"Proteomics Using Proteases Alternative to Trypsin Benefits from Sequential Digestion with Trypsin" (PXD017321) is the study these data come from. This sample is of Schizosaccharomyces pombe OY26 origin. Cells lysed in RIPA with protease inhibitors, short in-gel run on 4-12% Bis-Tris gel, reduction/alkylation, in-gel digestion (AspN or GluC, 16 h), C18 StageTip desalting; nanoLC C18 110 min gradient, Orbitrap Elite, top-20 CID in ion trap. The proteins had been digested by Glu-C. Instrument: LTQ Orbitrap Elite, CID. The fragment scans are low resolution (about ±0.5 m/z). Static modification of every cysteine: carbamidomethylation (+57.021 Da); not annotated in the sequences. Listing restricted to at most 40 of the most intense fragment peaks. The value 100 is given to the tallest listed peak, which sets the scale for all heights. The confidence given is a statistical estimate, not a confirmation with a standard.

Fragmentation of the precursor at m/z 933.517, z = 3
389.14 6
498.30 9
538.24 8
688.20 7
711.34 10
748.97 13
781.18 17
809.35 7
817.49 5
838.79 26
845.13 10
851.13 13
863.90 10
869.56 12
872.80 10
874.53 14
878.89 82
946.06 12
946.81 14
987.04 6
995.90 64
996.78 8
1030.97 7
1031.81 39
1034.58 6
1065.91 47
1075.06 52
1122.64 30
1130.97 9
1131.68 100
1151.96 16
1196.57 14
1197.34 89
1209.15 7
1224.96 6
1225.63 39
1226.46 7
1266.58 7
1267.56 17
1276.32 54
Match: IGVLDPLKVVRTGLVDASGVASLMGTTE
Posterior probability: 0.90
Chemical formula: C122H212N32O40S
Explained peaks: y_5 538.24, y_8 809.35, b_5 498.30, b_15^2 781.18, b_16^2 838.79, b_19^2 946.06, b_20^2 995.90, b_21^2 1030.97, b_22^2 1075.06, b_23^2 1130.97, b_24^2 1196.57, b_25^2 1225.63, b_26^3 851.13, y_4-H2O 389.14, b_22-H2O^2 1065.91, b_26-H2O^2 1266.58, b_23-NH3^2 or b_23-H2O^2 1122.64